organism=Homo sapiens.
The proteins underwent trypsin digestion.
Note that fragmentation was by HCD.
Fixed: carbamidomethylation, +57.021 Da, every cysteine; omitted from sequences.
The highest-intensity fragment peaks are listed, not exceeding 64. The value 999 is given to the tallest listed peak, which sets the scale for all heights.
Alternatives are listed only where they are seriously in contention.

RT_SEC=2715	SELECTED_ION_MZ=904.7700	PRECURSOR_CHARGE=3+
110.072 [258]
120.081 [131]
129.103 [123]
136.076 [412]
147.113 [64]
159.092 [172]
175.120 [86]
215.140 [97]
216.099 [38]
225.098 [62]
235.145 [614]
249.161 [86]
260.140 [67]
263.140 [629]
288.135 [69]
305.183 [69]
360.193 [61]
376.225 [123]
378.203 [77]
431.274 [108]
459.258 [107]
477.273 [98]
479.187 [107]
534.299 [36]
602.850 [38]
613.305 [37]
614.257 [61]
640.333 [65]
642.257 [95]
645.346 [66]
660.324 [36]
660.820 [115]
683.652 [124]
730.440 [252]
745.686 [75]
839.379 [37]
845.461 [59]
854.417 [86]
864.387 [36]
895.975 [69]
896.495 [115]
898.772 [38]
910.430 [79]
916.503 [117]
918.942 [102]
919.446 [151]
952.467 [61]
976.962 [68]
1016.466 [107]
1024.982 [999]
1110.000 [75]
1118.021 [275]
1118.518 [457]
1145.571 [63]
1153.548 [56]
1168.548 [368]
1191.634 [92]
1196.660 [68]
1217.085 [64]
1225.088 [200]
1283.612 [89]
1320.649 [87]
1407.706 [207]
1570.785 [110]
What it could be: {"VYITWPDEHYSEFQADWLKKR isolated at M+1": "probable, 90%"}
Mods: none | Molecular formula: C128H179N31O35 | Calculated monoisotopic mass: 2710.3180 Da | Explained intensity: 68% | Cleavages seen: 10 of 20 | Residues the ladder does not order: V1-Y2, P6-D7, S11-E12, F13-K20
Fragment assignments:
- H immonium, 110.072
- F immonium, 120.081
- Y immonium, 136.076
- W immonium, 159.092
- y1, 175.120
- a2, 235.145
- b2, 263.140
- b3, 376.225
- b4-H2O, 459.258
- b4, 477.273
- int. PDEH, 479.187
- b5-H2O, 645.346
- y13(2+), 854.417
- precursor-NH3(3+), 898.772
- y14-NH3(2+), 910.430
- y14(2+), 918.942
- y14(2+) isotope, 919.446
- y16-NH3(2+), 1016.466
- y16(2+), 1024.982
- y17(2+), 1118.021
- y17(2+) isotope, 1118.518
- y18(2+), 1168.548
- y9, 1191.634
- y19(2+), 1225.088
- y11, 1407.706
- y12, 1570.785